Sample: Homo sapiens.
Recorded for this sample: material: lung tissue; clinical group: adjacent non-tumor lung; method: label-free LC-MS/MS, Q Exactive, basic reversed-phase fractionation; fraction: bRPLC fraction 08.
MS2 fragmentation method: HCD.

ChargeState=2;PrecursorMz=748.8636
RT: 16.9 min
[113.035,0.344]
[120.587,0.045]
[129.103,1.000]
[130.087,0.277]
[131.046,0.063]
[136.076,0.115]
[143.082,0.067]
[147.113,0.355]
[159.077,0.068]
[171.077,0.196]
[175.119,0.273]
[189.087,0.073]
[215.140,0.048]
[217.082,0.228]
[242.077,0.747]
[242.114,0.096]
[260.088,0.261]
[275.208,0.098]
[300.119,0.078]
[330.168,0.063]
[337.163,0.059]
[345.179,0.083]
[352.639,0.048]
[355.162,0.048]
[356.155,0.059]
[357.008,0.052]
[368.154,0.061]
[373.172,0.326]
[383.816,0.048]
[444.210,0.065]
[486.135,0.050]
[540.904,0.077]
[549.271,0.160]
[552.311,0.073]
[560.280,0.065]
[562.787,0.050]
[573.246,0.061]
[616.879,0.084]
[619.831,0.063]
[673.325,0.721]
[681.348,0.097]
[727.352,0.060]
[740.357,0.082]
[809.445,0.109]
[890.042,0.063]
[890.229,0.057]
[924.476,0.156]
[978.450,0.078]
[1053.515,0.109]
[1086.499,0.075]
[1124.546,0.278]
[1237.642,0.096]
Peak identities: y1+ +K at 147.113, y2+ +K at 275.208, y4+ +NY at 552.311, y5+ +E at 681.348, y6+ +K at 809.445, y7+ +D at 924.476, y8+ +E at 1053.515, y9+ +A at 1124.546, y9++ at 562.787, y10+ +L at 1237.642, b1+ +[Carbamyl]-S at 131.046, b2+ +E at 260.088, b3+ +L at 373.172, b4+ +A at 444.210, b5+ +E at 573.246, y1-H2O+ at 129.103, y1-NH3+ at 130.087, b2-H2O+ at 242.077, b3-H2O+ at 355.162, a3+ at 345.179, precursor-NH3++ at 740.357, Y immonium at 136.076
Best candidate: [Carbamyl]-SELAEDKENYKK, 0.99
Chemical formula: C63H101N17O25
Calculated monoisotopic mass: 1495.7155 Da
Bonds covered: 10 of 11
Protein: Heat shock protein HSP 90-beta (HSP90AB1, P08238)
Residues: 417-428
Protein's organism: Homo sapiens
Residues whose order the peaks leave open: N9-Y10